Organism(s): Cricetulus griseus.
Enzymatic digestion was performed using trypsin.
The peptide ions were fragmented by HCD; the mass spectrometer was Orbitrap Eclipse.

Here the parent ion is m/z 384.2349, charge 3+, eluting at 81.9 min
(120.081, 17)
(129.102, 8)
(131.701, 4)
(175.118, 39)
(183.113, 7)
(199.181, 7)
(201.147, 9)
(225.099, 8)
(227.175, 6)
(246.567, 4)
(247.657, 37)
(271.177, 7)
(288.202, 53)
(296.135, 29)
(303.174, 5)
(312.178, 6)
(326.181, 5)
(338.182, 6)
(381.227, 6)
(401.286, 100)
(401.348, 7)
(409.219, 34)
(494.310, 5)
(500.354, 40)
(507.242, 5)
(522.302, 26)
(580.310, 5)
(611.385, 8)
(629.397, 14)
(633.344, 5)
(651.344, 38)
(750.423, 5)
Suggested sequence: ASHLLEVLLR
Estimated confidence: 99%
PTMs: none | Calculated monoisotopic mass: 1149.6870 Da | Precursor error: -3.6 ppm | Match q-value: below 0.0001 | Species: Cricetulus griseus | Stretches of unproven order: A1-H3
Annotated peaks: y1 (175.118) | LL-CO internal (199.181) | y3(2+) (201.147) | SH internal (225.099) | LL internal (227.175) | y2-NH3 (271.177) | y2 (288.202) | b3 (296.135) | SHL internal (338.182) | y3 (401.286) | b4 (409.219) | a5 (494.310) | y4 (500.354) | b5 (522.302) | y5-H2O (611.385) | y5 (629.397) | b6 (651.344)